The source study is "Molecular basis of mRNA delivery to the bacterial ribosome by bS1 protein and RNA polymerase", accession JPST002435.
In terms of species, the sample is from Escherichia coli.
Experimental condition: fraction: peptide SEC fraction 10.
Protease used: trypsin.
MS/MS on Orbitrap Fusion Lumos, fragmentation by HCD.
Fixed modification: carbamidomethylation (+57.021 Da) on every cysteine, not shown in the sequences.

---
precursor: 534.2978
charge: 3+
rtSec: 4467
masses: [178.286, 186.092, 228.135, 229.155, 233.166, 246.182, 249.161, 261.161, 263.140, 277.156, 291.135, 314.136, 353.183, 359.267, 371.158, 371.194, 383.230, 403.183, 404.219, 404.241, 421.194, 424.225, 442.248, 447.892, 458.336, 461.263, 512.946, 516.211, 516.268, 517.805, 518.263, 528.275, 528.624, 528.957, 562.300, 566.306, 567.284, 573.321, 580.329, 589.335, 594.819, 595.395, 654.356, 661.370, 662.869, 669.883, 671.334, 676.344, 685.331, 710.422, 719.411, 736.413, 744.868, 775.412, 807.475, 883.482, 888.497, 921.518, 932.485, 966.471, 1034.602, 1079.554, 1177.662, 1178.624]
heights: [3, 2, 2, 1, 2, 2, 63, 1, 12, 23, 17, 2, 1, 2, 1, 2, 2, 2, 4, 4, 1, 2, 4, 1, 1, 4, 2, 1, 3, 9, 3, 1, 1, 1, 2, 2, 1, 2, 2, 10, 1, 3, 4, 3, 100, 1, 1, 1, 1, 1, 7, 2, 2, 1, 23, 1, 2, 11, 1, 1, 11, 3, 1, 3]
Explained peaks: 246.182 is y2 +VK, 359.267 is y3 +L, 458.336 is y4 +V, 595.395 is y5 +H, 710.422 is y6 +D, 807.475 is y7 +P, 404.241 is y7^2, 921.518 is y8 +N, 461.263 is y8^2, 1034.602 is y9 +L, 517.805 is y9^2, 1177.662 is y10 +E[+14.0157], 589.335 is y10^2, 662.869 is y11^2 +F, 442.248 is y11^3, 719.411 is y12^2 +I, 277.156 is b2 +YI, 424.225 is b3 +F, 567.284 is b4 +E[+14.0157], 229.155 is y2-NH3, 580.329 is y10-H2O^2, 654.356 is y11-NH3^2, 249.161 is a2, 528.624 is parent-NH3^3, 228.135 is int LN, 233.166 is int IF-CO, 261.161 is int IF, 263.140 is int FE[+14.0157]-CO, 291.135 is int FE[+14.0157], 353.183 is int E[+14.0157]LN-H2O, 371.194 is int E[+14.0157]LN, 404.219 is int IFE[+14.0157], 518.263 is int FE[+14.0157]LN, 562.300 is int PDHVL, 661.370 is int PDHVLV, 528.957 is parent-NH3^3 13C
Proposed sequence: YIFE[+14.0157]LNPDHVLVK (0.90)
Modified residues: methylation on E4
Calculated monoisotopic mass: 1599.8661 Da
Error: +3.4 ppm
Matched intensity: 88%
Cleavages seen: 11 of 12
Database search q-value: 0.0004
Organism: Escherichia coli